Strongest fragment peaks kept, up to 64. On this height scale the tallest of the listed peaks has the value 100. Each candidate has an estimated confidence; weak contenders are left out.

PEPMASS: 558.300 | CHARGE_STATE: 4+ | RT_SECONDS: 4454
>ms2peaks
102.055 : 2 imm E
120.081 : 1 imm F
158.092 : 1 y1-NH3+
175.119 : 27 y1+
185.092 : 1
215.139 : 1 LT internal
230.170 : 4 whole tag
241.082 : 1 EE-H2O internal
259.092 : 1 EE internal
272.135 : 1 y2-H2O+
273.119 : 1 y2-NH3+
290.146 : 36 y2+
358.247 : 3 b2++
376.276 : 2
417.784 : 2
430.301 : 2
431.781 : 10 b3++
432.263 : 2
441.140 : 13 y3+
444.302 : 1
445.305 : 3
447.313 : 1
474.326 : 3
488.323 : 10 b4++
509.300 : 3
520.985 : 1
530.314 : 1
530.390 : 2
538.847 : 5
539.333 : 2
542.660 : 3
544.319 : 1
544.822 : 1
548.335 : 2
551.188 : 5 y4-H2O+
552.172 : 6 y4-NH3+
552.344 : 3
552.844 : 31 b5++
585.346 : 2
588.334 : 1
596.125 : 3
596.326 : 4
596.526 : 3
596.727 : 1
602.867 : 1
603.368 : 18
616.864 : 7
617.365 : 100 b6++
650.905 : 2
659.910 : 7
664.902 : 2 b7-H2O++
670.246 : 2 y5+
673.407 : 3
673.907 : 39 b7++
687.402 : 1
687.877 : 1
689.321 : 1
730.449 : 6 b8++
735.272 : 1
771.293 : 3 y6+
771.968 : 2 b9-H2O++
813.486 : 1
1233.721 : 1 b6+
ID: (+229.16)-K(+229.16)QFLEELLTTQC(+47.98)DR
Conf.: 90%
Mods: a TMT 6/10/11-plex tag on the N-terminus, a TMT 6/10/11-plex tag on K1 and trioxidation on C12; Calculated monoisotopic mass: 2229.1717 Da; Share of listed intensity explained: 75%; Cleavages seen: 11 of 13; Measured neutral mass: 2229.171 Da; Order not shown by the fragments: K1-Q2, T10-Q11

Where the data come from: The origin of the sample is Mus musculus. Recorded for this sample: strain: C57BL/6J; material: quadriceps muscle; extract: TiO2 phosphopeptide enrichment (acetyl-lysine flow-through); sex: male; mixed groups: young, aged, aged + Corylin, pooled reference. Digestion protease: trypsin. The experiment used Orbitrap Fusion Lumos as its mass spectrometer.